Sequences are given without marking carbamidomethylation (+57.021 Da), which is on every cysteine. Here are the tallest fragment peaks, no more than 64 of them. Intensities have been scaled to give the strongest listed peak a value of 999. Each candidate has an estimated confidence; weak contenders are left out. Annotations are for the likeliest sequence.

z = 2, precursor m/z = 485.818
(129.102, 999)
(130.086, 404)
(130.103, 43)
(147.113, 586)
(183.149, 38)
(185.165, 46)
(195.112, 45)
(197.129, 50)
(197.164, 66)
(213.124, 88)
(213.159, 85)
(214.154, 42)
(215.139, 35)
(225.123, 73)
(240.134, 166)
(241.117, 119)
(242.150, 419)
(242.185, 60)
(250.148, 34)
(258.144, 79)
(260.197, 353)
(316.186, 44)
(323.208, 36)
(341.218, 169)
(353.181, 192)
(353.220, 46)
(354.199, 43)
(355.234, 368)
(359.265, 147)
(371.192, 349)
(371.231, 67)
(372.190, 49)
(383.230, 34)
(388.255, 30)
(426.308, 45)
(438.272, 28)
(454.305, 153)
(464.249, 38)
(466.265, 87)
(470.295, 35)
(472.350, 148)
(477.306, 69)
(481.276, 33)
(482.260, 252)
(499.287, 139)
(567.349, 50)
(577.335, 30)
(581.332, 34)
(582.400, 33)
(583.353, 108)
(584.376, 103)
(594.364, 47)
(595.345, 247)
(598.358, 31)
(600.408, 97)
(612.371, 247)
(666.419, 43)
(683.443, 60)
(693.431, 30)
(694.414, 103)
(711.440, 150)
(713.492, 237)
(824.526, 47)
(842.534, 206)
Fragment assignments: y1-H2O (129.102) | y1-NH3 (130.086) | y1 (147.113) | internal-LV-CO (185.165) | internal-LV (213.159) | internal-IQ-CO (214.154) | b2-H2O (240.134) | b2-NH3 (241.117) | internal-IQ (242.150) | y2-H2O (242.185) | b4++ (250.148) | b2 (258.144) | y2 (260.197) | internal-QLV (341.218) | internal-EIQ-H2O (353.181) | b3-H2O (353.220) | b3-NH3 (354.199) | internal-IQL (355.234) | y3 (359.265) | internal-EIQ (371.192) | b3 (371.231) | internal-IQLV (454.305) | y4 (472.350) | parent-NH3++ (477.306) | b4-H2O (481.276) | b4-NH3 (482.260) | b4 (499.287) | a5 (584.376) | b5-H2O (594.364) | b5-NH3 (595.345) | y5 (600.408) | b5 (612.371) | a6 (683.443) | b6-H2O (693.431) | b6-NH3 (694.414) | b6 (711.440) | y6 (713.492) | b7 (824.526) | y7 (842.534)
First choice: KEIQLVIK, probability 0.99
Formula: C45H83N11O12
Calculated mass: 969.6223 Da
Cleavages seen: 7 of 7
Stretches of unproven order: none

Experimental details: Experimental condition: run type: standard. Spectra were acquired by HCD fragmentation. Origin: chemical peptide synthesis.